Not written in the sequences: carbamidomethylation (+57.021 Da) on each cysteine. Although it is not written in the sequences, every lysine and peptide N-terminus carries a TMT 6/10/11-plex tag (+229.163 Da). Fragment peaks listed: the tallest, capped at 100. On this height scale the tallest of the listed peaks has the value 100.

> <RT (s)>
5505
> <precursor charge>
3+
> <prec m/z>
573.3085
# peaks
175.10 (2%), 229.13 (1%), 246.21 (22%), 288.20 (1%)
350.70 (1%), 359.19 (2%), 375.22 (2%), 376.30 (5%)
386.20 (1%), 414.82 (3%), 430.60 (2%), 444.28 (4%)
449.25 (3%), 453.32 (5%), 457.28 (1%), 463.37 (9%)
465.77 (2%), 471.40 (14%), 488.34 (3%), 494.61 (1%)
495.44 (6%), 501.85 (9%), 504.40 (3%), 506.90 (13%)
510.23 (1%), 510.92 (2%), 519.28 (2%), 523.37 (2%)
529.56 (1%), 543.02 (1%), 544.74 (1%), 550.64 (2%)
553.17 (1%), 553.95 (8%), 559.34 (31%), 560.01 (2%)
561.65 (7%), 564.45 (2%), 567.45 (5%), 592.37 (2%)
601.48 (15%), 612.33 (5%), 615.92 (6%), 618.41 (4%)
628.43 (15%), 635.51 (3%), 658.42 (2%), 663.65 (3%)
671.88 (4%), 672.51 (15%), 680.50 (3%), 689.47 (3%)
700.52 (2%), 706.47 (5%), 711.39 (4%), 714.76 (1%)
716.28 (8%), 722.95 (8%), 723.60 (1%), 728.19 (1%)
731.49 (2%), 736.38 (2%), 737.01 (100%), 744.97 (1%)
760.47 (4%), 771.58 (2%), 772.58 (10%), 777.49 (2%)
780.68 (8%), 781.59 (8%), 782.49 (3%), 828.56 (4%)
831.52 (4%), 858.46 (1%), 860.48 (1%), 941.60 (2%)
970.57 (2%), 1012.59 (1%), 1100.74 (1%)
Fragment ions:
y2	246.21
b5++	444.28
y4-NH3	471.40
y4	488.34
b6++	501.85
b2	519.28
b7++	559.34
y5	601.48
b8++	615.92
b3	618.41
b9++	672.51
y11++	680.50
b4	731.49
b10++	737.01
b11++	772.58
y7	831.52
Assignment: ECVLRDDLLEAR (prob. 99%)
PTMs: only the fixed ones
Elemental formula: C69[13C]4H125N20[15N]O24S
Theoretical neutral mass: 1716.9032 Da
Protein match: Rho GTPase-activating protein 45 (ARHGAP45, Q92619)
Protein's organism: Homo sapiens

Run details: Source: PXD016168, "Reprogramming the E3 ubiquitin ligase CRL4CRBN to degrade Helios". Sample organism: Homo sapiens. The study develops small-molecule molecular glues that reprogram the CRL4-CRBN E3 ligase to degrade the Treg transcription factor Helios. Global proteomics in Jurkat cells treated with DMSO (triplicate) or 1 µM of compound ALV1 or ALV2 for 4 hours assesses degradation selectivity, with all conditions multiplexed in one TMT 11-plex pool analysed as 24 fractions. Sample details: run type: fraction series; strain: Jurkat; material: cells; health: T-cell acute lymphoblastic leukemia cell line; time: 4 hours; tmt channels: vehicle (DMSO) x3, ALV1 1 µM, ALV2 1 µM; fraction: 13. Protein cleavage by trypsin. Acquisition details: instrument Orbitrap Fusion Lumos, fragmentation CID. MS2 resolution: low (0.5 m/z tolerance).